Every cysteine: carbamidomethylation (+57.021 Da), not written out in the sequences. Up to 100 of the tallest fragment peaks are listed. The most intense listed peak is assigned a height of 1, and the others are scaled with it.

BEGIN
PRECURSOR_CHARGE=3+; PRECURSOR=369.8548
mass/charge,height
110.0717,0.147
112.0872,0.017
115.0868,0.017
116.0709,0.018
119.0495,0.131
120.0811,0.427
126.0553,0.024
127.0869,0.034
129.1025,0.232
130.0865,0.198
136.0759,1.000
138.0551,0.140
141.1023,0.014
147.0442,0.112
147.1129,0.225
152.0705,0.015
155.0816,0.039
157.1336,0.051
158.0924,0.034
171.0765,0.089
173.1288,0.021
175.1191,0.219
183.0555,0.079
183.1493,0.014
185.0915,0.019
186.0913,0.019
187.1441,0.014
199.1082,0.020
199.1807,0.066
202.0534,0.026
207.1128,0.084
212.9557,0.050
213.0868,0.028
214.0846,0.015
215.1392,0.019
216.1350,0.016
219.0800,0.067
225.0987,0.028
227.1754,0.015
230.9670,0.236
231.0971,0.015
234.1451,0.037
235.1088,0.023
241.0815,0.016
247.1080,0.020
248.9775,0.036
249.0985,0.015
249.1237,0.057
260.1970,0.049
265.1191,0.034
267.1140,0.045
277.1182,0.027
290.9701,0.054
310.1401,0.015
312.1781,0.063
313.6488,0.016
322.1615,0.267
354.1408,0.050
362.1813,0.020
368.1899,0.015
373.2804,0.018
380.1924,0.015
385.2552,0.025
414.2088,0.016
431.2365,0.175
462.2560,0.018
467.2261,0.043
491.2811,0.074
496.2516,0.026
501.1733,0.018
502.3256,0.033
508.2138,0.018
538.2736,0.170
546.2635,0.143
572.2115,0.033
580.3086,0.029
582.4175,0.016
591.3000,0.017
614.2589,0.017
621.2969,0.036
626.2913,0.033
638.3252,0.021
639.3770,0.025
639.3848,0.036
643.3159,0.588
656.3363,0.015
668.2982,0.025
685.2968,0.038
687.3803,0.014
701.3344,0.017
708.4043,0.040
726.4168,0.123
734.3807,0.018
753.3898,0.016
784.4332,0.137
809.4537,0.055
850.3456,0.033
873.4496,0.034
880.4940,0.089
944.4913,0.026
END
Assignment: YAM(ox)SHELLK
Confidence: confident
Elemental formula: C49H78N12O15S; Intensity explained: 36%; Stretches of unproven order: none
Labelled peaks: 147.1129 y1 +K, 260.1970 y2 +L, 373.2804 y3 +L, 187.1441 y3 2+, 502.3256 y4 +E, 639.3848 y5 +H, 726.4168 y6 +S, 873.4496 y7 +M(ox), 944.4913 y8 +A, 235.1088 b2 +YA, 129.1025 y1-H2O, 130.0865 y1-NH3, 708.4043 y6-H2O, 809.4537 y7-CH4SO, 880.4940 y8-CH4SO, 207.1128 a2, 354.1408 int. SHE, 362.1813 int. HEL-H2O, 380.1924 int. HEL, 467.2261 int. SHEL, 501.1733 int. M(ox)SHE, 110.0717 Imm-H, 136.0759 Imm-Y

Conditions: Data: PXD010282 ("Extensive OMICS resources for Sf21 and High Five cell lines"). The study's record names Spodoptera frugiperda and Trichoplusia ni. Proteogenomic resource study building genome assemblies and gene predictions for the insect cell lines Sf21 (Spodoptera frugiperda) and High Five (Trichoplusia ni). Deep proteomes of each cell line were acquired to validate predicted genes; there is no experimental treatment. Digestion: trypsin. Peaks come from MaxQuant's processed lists, in which most multiply charged fragments are given as 1+.